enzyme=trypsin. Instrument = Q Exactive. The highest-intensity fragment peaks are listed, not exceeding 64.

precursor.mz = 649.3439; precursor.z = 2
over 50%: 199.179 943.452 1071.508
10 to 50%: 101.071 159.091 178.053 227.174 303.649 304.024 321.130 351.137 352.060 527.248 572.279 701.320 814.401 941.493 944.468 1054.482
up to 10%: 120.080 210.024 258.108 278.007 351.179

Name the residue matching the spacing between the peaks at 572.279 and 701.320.
The peaks are 129.041 apart, matching glutamate (E) with residue mass 129.043.

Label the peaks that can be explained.
y4 (572.28) | y5 +E (701.32) | y6 +L (814.40) | y7 +E (943.45) | y8 +Q (1071.51) | b2 +II (227.17) | y8-17 (1054.48) | y8-18(2+) (527.25) | a2 (199.18) | internal-QE (258.11) | immonium Q (101.07) | immonium F (120.08)

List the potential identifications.
IIQELESYFR (prob. 99%)

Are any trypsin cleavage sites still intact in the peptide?
No missed cleavages.

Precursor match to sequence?
Theory gives m/z 649.3430; the error is then +1.4 ppm.